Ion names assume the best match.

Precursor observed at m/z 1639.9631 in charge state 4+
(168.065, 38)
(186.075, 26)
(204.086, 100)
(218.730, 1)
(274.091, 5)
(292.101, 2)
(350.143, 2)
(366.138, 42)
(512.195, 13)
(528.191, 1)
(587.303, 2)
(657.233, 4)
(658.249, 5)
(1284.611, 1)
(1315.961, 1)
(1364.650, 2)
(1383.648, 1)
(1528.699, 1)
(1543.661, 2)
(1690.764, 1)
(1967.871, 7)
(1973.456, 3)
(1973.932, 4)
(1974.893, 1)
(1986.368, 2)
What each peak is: none
Ranking: no confident match

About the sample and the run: Proteolysis: trypsin. Fragment ions were generated by HCD.